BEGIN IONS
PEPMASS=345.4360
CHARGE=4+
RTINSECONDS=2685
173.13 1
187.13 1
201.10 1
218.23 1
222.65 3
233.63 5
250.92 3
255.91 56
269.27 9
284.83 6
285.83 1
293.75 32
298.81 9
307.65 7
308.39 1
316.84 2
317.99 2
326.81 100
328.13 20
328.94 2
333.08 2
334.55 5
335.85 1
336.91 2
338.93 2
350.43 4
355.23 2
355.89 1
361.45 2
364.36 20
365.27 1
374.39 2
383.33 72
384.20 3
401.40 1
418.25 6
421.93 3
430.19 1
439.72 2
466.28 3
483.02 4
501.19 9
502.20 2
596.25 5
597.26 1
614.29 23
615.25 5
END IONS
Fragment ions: y(4) = 466.28; y(4)(2+) = 233.63; y(5)(2+) = 269.27; y(6)(2+) = 326.81; y(7)(2+) = 383.33; y(7)(3+) = 255.91; y(8)(2+) = 439.72; y(8)(3+) = 293.75; b(4) = 501.19; b(5) = 614.29; b(5)(2+) = 307.65; b(6)(2+) = 364.36; b(7)(2+) = 421.93; b(5)-18 = 596.25; b(5)-18(2+) = 298.81; b(4) 13C = 502.20; b(5)-18 13C = 597.26; b(5) 13C = 615.25
Potential peptides:
* YHVTIIDAPGHR [0.99]
Chemical formula: C62H95N19O17; Calculated mass: 1377.7153 Da; Cleavages seen: 5 of 11

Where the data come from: Source species: Magallana gigas. The protein sample was treated with trypsin for digestion. Fragmentation = CID. Expect fragment mass errors of up to 0.5 m/z.